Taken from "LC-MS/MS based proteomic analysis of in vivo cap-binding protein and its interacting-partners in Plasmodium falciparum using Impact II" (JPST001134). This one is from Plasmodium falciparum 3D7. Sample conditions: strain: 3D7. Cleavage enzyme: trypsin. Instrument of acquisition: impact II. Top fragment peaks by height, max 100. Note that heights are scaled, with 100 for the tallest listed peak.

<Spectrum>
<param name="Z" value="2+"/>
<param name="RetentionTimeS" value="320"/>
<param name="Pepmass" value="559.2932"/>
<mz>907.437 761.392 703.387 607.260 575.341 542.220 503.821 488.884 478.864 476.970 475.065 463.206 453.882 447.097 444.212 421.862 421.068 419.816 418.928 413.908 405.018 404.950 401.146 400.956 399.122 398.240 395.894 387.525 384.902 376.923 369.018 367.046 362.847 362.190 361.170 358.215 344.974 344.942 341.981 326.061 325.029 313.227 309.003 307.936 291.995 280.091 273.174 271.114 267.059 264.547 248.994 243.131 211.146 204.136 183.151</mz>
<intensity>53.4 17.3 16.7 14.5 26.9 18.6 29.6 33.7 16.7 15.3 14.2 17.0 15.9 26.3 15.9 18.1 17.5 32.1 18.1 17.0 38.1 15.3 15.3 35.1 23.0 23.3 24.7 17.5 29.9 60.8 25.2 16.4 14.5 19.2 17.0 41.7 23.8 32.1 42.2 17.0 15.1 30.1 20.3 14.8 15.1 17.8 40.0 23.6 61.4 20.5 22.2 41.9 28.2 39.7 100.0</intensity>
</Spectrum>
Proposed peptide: unidentified
Observed mass: 1116.572 Da